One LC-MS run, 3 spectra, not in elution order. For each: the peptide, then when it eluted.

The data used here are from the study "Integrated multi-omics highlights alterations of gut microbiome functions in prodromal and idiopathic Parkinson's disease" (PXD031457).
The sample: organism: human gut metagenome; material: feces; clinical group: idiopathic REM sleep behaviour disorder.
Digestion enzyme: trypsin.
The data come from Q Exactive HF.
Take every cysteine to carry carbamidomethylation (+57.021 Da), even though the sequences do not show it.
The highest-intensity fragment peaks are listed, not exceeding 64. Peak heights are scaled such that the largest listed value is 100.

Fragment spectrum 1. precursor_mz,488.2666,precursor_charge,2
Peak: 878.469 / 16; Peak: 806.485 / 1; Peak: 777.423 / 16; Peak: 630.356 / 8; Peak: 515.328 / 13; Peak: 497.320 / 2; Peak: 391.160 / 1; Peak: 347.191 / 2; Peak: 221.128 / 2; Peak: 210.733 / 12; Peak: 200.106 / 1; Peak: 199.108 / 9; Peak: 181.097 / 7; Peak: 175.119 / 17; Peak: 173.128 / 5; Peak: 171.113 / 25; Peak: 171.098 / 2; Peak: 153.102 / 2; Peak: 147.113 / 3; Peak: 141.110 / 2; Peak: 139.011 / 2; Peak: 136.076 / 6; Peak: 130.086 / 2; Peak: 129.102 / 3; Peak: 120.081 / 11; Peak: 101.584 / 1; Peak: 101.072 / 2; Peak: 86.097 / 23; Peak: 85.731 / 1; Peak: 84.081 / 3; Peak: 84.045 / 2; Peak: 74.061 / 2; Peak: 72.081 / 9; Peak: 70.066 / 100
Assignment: PTFN[Deamidated]QLVR
Probability: 99%
Also possible: none close
Annotation:
70.066  immonium P
72.081  immonium V
74.061  immonium T
84.045  immonium Q-NH3
86.097  immonium L/I
101.072  immonium Q
120.081  immonium F
171.113  a2
175.119  y1
181.097  b2-H2O
199.108  b2
391.160  FN[Deamidated]Q internal
497.320  y4-H2O
515.328  y4
630.356  y5
777.423  y6
878.469  y7
Recorded at 75.6 min

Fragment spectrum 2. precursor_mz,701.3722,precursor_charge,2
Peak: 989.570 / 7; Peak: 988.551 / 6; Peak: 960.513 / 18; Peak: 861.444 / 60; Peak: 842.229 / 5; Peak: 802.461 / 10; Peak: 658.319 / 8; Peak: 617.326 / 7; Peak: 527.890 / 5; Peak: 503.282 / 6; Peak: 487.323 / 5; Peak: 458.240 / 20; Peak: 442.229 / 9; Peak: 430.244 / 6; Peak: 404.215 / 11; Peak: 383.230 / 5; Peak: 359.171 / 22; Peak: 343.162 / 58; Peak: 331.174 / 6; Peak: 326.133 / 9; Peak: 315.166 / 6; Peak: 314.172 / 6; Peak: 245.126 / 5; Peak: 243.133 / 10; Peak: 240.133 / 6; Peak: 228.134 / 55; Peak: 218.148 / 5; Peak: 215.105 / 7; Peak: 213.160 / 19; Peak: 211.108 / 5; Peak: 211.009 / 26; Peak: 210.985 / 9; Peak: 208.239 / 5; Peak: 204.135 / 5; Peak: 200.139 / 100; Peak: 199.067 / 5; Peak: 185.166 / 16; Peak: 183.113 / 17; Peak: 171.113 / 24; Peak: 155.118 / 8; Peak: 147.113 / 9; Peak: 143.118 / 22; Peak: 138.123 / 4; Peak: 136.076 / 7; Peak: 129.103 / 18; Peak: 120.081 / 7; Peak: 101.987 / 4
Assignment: NIDVVPFNVAEGK
Probability: 99%
Also possible: none close
Annotation:
120.081  immonium F
129.103  y1-H2O
143.118  VA-CO internal
147.113  y1
171.113  VA internal
200.139  a2
204.135  y2
211.108  b2-NH3
215.105  DV internal
228.134  b2
314.172  DVV internal
315.166  a3
326.133  b3-NH3
343.162  b3
359.171  PFN internal
404.215  y4
442.229  b4
458.240  VPFN internal
503.282  y5
617.326  y6
658.319  PFNVAE internal
861.444  y8
960.513  y9
Recorded at 97.2 min

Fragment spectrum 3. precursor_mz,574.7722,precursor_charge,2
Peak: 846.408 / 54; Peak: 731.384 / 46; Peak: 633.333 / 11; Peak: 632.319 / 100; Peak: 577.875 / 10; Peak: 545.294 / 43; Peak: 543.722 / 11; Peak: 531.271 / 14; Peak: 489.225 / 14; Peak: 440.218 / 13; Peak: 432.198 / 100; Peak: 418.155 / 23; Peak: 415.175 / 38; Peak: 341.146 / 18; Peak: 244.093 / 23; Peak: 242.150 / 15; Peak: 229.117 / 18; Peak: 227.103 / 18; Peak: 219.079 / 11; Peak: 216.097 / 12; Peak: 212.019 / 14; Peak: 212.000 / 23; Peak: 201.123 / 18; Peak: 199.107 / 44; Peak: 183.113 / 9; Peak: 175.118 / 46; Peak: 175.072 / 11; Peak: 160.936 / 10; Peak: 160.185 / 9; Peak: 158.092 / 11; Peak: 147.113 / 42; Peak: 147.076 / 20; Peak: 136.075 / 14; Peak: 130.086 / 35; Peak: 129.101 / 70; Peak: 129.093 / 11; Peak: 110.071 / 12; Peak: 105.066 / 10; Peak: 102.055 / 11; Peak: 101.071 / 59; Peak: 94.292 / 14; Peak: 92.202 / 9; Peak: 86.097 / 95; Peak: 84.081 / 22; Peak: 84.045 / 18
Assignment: SSQDVTVPCR
Probability: 99%
Also possible: none close
Annotation:
84.045  immonium Q-NH3
101.071  immonium Q
147.076  a2
158.092  y1-NH3
175.072  b2
175.118  y1
415.175  y3-NH3
418.155  b4
432.198  y3
531.271  y4
632.319  y5
731.384  y6
846.408  y7
Recorded at 38.3 min